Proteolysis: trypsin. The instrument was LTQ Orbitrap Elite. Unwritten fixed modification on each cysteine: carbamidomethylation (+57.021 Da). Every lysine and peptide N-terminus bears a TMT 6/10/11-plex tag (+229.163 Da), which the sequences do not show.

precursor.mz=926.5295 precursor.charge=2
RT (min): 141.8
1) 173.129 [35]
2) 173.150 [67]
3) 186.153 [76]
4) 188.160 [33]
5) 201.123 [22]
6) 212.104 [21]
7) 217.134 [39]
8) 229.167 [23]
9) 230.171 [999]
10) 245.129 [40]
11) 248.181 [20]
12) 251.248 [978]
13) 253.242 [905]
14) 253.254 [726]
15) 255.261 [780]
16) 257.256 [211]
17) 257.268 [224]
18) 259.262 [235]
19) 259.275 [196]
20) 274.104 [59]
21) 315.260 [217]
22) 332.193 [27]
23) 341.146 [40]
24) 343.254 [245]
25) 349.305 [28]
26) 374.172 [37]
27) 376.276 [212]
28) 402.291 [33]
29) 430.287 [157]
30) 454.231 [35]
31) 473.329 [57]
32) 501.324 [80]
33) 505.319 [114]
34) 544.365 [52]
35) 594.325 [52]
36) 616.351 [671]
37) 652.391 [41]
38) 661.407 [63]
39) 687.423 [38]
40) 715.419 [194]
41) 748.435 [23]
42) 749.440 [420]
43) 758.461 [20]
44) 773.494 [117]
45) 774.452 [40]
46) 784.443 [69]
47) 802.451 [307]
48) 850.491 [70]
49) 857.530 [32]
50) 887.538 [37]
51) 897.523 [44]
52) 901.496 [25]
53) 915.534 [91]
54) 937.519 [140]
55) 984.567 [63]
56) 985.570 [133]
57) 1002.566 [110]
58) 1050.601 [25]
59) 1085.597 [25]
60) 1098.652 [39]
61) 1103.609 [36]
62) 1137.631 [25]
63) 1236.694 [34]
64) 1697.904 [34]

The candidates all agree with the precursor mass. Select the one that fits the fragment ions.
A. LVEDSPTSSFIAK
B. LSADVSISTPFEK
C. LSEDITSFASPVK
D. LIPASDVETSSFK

Answer: B
b and y ions matched: 2 for A, 18 for B, 3 for C and 2 for D.

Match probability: 99%
Assignments: 230.17 -> tag ion, 274.10 -> int. SAD, 315.26 -> a1, 343.25 -> b1, 374.17 -> int. PFE, 376.28 -> y1, 402.29 -> a2, 430.29 -> b2, 473.33 -> a3, 501.32 -> b3, 505.32 -> y2, 616.35 -> b4, 652.39 -> y3, 687.42 -> a5, 715.42 -> b5, 749.44 -> y4, 774.45 -> a6, 784.44 -> b6-18, 802.45 -> b6, 850.49 -> y5, 887.54 -> a7, 897.52 -> b7-18, 915.53 -> b7, 937.52 -> y6, 1002.57 -> b8, 1050.60 -> y7, 1085.60 -> b9-18, 1103.61 -> b9, 1137.63 -> y8, 1236.69 -> y9